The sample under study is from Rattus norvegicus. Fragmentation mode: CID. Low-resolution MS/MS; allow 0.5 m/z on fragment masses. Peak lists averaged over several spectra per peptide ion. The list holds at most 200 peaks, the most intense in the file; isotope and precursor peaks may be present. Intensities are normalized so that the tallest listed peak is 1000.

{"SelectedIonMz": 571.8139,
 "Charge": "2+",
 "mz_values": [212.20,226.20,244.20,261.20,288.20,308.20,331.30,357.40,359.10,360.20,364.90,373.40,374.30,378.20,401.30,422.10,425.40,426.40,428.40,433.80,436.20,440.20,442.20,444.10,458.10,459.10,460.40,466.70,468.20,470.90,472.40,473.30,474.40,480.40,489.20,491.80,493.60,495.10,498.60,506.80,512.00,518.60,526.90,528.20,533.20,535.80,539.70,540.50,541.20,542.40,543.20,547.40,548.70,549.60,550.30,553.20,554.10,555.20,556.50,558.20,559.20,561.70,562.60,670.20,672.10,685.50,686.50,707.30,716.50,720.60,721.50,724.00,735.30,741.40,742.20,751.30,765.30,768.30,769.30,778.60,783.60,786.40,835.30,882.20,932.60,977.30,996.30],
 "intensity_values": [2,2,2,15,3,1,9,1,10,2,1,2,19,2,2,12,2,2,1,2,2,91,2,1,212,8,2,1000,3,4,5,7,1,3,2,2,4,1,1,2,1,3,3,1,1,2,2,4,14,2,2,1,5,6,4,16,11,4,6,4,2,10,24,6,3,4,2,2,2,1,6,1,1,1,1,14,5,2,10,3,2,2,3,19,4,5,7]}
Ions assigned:
458.10  y9-H2O++ or y9-NH3++
466.70  y9++
562.60  precursor-H2O++
Candidate sequences:
1. Q(-17.03)VPGGFTVINK | fairly high
Modifications: cyclisation to pyroglutamate on Q1
Monoisotopic mass: 1141.6132 Da
Intensity explained: 74%
Backbone bonds with an ion: 1 of 10
Stretches of unproven order: Q1-V2, P3-K11